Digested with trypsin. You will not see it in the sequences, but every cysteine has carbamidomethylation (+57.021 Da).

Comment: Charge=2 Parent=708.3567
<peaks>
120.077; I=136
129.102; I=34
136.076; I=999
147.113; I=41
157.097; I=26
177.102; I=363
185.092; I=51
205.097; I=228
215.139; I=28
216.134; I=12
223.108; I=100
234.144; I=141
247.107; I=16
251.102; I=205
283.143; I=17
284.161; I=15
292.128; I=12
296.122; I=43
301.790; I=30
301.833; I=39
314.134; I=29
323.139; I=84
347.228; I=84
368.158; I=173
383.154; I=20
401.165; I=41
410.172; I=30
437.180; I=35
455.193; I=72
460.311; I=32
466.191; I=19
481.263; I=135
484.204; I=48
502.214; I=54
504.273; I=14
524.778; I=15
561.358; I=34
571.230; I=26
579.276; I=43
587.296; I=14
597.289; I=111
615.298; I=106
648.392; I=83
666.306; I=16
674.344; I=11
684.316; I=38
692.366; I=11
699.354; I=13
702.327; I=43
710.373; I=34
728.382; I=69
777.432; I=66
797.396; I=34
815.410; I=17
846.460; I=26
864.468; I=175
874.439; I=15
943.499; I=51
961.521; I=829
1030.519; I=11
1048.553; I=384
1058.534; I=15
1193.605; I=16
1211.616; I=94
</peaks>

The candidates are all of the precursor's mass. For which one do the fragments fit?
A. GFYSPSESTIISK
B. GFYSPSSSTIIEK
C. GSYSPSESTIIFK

Answer: A

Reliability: near certain, 99%
Ion assignments: 129.10 y1-H2O; 136.08 imm Y; 147.11 y1; 157.10 internal SP-CO; 177.10 a2; 185.09 internal SP; 205.10 b2; 215.14 internal TI; 216.13 y2-H2O; 223.11 internal YS-CO; 234.14 y2; 251.10 internal YS; 296.12 internal PSE-H2O; 314.13 internal PSE; 347.23 y3; 368.16 b3; 401.17 internal SPSE; 437.18 b4-H2O; 455.19 b4; 460.31 y4; 481.26 y9++; 502.21 internal PSEST; 524.78 y10++; 561.36 y5; 615.30 internal PSESTI; 648.39 y6; 699.35 parent-H2O++; 777.43 y7; 846.46 y8-H2O; 864.47 y8; 943.50 y9-H2O; 961.52 y9; 1048.55 y10; 1193.61 y11-H2O; 1211.62 y11